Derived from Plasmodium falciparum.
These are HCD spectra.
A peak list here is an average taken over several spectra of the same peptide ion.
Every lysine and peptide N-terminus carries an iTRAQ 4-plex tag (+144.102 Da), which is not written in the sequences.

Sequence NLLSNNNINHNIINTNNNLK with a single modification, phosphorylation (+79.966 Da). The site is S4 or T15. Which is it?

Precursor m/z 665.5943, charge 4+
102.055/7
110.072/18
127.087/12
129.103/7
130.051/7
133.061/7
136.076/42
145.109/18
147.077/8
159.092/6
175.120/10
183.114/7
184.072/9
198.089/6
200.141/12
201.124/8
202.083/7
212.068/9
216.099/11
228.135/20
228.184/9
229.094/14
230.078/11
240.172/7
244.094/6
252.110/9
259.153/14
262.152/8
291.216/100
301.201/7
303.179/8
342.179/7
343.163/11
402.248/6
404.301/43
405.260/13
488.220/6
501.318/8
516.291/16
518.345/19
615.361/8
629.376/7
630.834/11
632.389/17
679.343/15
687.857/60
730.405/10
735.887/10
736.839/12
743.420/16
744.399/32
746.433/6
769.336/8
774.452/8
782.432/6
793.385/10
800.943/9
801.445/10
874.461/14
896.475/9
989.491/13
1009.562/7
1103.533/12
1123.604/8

So it is S4: NLLS[+79.9663]NNNINHNIINTNNNLK. Modification at S4 explains b11(2+) at 736.839 and b12(2+) at 793.385; modification at T15 does not.

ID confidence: almost certain, 99%
Fragment ions:
110.07,immonium H
145.11,tag ion
198.09,int(NT-H2O)
200.14,int(NI-CO)
216.10,int(NT)
228.14,int(NI)
229.09,int(NN)
252.11,int(NH)
259.15,b1
291.22,y1
342.18,int(NNI)
404.30,y2
501.32,y3-NH3
518.35,y3
615.36,y4-NH3
630.83,b10-H3PO4(2+)
632.39,y4
687.86,b11-H3PO4(2+)
736.84,b11(2+)
744.40,b12-H3PO4(2+)
746.43,y5
782.43,b6-H3PO4
793.39,b12(2+)
800.94,b13-H3PO4(2+)
801.45,b13-H3PO4(2+) iso1
896.48,b7-H3PO4
1009.56,b8-H3PO4
1123.60,b9-H3PO4